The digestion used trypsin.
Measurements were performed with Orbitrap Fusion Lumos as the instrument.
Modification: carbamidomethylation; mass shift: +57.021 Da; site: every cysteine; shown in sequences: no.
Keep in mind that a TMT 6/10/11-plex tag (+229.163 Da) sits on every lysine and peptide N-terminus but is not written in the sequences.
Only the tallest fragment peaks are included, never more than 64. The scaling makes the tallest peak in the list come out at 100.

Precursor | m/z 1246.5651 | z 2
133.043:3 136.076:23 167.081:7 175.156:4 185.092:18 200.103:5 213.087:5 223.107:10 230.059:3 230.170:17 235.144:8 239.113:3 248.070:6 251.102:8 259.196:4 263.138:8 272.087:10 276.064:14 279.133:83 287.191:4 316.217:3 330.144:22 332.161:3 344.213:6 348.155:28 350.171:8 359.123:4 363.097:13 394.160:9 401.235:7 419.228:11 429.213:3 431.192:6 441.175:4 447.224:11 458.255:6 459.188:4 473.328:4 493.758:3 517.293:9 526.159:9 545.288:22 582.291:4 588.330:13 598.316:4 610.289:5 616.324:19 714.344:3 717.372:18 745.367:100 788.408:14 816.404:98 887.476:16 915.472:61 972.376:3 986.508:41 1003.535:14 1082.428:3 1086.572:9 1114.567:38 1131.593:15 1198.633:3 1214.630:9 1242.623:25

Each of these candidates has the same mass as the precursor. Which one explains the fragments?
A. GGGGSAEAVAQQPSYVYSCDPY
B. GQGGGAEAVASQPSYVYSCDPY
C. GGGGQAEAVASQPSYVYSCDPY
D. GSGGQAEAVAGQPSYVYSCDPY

Result: A, GGGGSAEAVAQQPSYVYSCDPY. Looking at matched b and y ions, we get 14 for A, 5 for B, 8 for C and 8 for D.

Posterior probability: 0.99
Ion assignments: 279.13 is y_2 +PY, 394.16 is y_3 +D, 287.19 is b_1 +G, 344.21 is b_2 +G, 401.24 is b_3 +G, 458.26 is b_4 +G, 545.29 is b_5 +S, 616.32 is b_6 +A, 745.37 is b_7 +E, 816.40 is b_8 +A, 915.47 is b_9 +V, 986.51 is b_10 +A, 1114.57 is b_11 +Q, 1242.62 is b_12 +Q, 598.32 is b_6-H2O, 259.20 is a_1, 316.22 is a_2, 517.29 is a_5, 588.33 is a_6, 717.37 is a_7, 788.41 is a_8, 887.48 is a_9, 1086.57 is a_11, 1214.63 is a_12, 167.08 is internal-PS-H2O, 185.09 is internal-PS, 200.10 is internal-AQ, 213.09 is internal-DP, 223.11 is internal-SY-CO, 230.06 is internal-SC-H2O, 235.14 is internal-YV-CO, 248.07 is internal-SC, 251.10 is internal-SY, 263.14 is internal-YV, 276.06 is internal-CD, 330.14 is internal-PSY-H2O, 332.16 is internal-SYV-H2O, 348.16 is internal-PSY, 350.17 is internal-SYV, 363.10 is internal-SCD, 447.22 is internal-PSYV, 526.16 is internal-YSCD, 610.29 is internal-PSYVY, 133.04 is imm C(cam), 136.08 is imm Y, 230.17 is cleaved tag